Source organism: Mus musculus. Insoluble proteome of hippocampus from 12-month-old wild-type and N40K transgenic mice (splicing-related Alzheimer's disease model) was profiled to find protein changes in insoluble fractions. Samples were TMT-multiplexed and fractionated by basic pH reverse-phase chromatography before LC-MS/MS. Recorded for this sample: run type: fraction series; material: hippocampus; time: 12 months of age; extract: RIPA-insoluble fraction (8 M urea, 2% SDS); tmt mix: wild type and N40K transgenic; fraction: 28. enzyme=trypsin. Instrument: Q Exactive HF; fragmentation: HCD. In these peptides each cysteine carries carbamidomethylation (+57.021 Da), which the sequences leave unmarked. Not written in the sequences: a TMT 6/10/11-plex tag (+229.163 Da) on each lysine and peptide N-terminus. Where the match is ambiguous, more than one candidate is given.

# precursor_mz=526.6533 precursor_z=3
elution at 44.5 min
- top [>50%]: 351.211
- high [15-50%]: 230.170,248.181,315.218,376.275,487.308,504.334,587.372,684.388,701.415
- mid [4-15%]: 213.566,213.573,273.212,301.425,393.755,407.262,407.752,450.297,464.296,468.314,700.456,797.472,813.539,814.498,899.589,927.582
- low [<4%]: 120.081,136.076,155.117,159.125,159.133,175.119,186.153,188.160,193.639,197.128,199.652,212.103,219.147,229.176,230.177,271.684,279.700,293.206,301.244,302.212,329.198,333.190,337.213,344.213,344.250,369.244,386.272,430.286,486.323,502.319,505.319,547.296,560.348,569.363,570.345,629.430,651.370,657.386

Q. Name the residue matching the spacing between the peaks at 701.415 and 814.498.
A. A difference of 113.083 is observed; it matches leucine or isoleucine (L/I), residue mass 113.084.

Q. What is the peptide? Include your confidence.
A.
  RVTDIIM(ox)QK, probability 99%

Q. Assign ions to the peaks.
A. y1 at 376.275, y2 at 504.334, y3 at 651.370, b1 at 386.272, b1++ at 193.639, b4 at 701.415, b4++ at 351.211, b5 at 814.498, b5++ at 407.752, b6 at 927.582, b6++ at 464.296, y2-H2O at 486.323, y2-NH3 at 487.308, y3-CH4SO at 587.372, y4-CH4SO at 700.456, y5-CH4SO at 813.539, b2-NH3 at 468.314, b3-NH3 at 569.363, b4-NH3 at 684.388, b5-NH3 at 797.472, a6 at 899.589, parent-CH4SO+++ at 505.319, tag ion at 230.170

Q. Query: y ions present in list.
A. y1, y2 and y3.